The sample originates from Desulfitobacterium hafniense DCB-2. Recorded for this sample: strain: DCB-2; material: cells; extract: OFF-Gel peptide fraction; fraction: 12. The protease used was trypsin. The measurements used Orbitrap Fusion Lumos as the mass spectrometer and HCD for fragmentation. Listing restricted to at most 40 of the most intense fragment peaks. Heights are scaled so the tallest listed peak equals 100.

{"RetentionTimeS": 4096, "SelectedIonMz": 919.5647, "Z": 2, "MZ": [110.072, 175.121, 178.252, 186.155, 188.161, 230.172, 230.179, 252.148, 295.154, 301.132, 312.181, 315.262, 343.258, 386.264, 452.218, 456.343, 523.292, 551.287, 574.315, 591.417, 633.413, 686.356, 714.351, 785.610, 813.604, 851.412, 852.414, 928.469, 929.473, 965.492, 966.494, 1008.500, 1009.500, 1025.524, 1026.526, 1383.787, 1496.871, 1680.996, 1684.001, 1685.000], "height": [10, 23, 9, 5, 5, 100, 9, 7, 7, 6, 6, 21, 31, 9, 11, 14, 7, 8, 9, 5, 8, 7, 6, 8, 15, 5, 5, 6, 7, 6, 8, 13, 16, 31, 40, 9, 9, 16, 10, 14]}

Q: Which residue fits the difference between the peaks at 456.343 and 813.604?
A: Observed 357.261, residue mass 357.258, matched to lysine (K) with a TMT 6/10/11-plex tag.

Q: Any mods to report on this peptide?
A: Yes. Modification(s): a TMT 6/10/11-plex tag on the N-terminus and a TMT 6/10/11-plex tag on K3.

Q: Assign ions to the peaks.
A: y1 +R 175.121; y2 +H 312.181; y4 +VY 574.315; y8 928.469; y9 +P 1025.524; b1 +(tmt)-I 343.258; b2 +I 456.343; b3 +K(tmt) 813.604; y2-17 295.154; y9-17 1008.500; a1 315.262; a3 785.610; PPAGE internal 452.218; PPAGEV internal 551.287; imm(H) 110.072; whole tag 230.172; y9-17+i 1009.500; y9+i 1026.526

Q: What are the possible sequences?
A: (tmt)-IIK(tmt)PPAGEVYHR
Est. probability: 0.99

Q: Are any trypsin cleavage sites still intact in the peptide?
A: There are none.

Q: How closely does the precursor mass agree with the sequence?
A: The deviation from the calculated m/z of 919.5563 is +9.2 ppm.